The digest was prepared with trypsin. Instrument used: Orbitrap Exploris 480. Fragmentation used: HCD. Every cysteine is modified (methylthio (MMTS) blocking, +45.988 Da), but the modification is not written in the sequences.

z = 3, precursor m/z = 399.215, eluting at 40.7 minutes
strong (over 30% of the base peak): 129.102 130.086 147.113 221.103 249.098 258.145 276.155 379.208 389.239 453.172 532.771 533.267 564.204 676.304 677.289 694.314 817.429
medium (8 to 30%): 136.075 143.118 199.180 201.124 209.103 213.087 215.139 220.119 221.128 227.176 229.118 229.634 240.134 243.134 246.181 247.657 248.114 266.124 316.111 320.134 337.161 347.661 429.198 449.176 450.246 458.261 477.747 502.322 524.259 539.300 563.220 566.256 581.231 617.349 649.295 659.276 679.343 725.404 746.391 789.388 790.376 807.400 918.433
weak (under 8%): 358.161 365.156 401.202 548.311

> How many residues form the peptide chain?
The peptide has 10 residues.

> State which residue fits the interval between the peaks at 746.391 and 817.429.
Between the peaks lies a gap of 71.038, matching alanine (A), for which the residue mass is 71.037.

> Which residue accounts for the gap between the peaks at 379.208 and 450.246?
For a gap of 71.038, the match is alanine (A), with residue mass 71.037.

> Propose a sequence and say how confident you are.
IQHAEDLIEK
How sure: 99%

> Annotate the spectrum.
129.102 [y1-H2O], 130.086 [y1-NH3], 147.113 [y1], 199.180 [internal LI-CO], 201.124 [internal DL-CO], 209.103 [internal HA], 215.139 [internal IE-CO], 227.176 [internal LI], 229.118 [internal DL], 243.134 [internal IE], 258.145 [y2-H2O], 266.124 [internal QH], 276.155 [y2], 316.111 [internal AED], 337.161 [internal QHA], 347.661 [b6++], 358.161 [internal EDL], 379.208 [b3], 389.239 [y3], 429.198 [internal AEDL], 450.246 [b4], 453.172 [internal HAED], 477.747 [y8++], 502.322 [y4], 532.771 [y9-H2O++], 533.267 [y9-NH3++], 617.349 [y5], 676.304 [b6-H2O], 677.289 [b6-NH3], 694.314 [b6], 746.391 [y6], 789.388 [b7-H2O], 790.376 [b7-NH3], 807.400 [b7], 817.429 [y7]

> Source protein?
Eukaryotic translation initiation factor 3 subunit A (Mp_4g02610, A0AAF6B5K3), residues 734 to 743 (shared; other genes: 1).

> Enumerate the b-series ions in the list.
b3, b4, b6 and b7.